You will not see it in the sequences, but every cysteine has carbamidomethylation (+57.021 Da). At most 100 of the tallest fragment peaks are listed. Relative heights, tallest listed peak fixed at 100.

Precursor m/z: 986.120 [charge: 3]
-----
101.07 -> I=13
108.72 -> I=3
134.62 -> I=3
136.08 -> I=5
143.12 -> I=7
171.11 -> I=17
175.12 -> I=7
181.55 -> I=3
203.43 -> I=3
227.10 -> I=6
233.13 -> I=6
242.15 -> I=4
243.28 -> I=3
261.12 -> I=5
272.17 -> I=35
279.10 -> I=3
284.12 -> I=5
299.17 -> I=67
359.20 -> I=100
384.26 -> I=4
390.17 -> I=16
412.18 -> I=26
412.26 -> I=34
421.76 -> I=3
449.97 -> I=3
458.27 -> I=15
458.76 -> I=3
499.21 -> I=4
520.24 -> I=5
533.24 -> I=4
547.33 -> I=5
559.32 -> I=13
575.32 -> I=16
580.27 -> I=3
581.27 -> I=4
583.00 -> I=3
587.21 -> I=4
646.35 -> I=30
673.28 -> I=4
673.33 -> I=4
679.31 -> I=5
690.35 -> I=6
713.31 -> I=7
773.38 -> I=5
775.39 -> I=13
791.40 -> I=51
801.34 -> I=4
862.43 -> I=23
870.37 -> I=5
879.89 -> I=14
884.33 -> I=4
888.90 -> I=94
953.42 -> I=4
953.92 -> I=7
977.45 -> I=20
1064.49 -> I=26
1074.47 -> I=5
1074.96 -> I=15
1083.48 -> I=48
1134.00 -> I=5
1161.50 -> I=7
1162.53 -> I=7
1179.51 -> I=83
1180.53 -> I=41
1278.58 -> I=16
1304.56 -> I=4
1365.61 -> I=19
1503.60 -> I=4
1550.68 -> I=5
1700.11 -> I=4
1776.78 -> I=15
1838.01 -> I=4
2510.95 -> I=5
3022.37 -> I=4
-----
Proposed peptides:
1. GIQLYDTPYEPEGQSVDSDSESTVSPR | 99%
Chemical formula: C125H190N32O51
Theoretical neutral mass: 2955.3258 Da
Species: Homo sapiens
Precursor neutral mass: 2955.338 Da
Labelled peaks:
y3: 359.20
y17^2+: 888.90
y11: 1179.51
b3: 299.17
b7: 791.40
y20^2+: 1083.48
y2: 272.17
b4: 412.26
y6: 646.35
y10: 1064.49
internal PEGQ: 412.18
y8: 862.43
y9: 977.45
y13: 1365.61
b2: 171.11
internal PYE: 390.17
y12: 1278.58
b5: 575.32
y20-NH3^2+: 1074.96
y4: 458.27
y17: 1776.78
y17-H2O^2+: 879.89
y7: 775.39
imm. Q: 101.07
y5: 559.32
b10-H2O: 1162.53
y1: 175.12
y11-H2O: 1161.50
y18^2+ M+1: 953.92
a2: 143.12
b6: 690.35
internal EP: 227.10
internal PY-CO: 233.13
y21^2+: 1134.00
a5: 547.33
internal PY: 261.12
internal PEG: 284.12
b7-H2O: 773.38
y15: 1550.68
y20-H2O^2+: 1074.47
internal QLYD: 520.24
imm. Y: 136.08
internal PEGQS: 499.21
internal IQ: 242.15
y18^2+: 953.42
a4: 384.26
internal YD: 279.10

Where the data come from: Source organism: Homo sapiens. Sample conditions: strain: K562; material: cytoplasmic fraction; extract: total protein; method: nanoLC-MS/MS Q Exactive Plus, data-dependent. enzyme=trypsin. MS/MS fragmentation: HCD.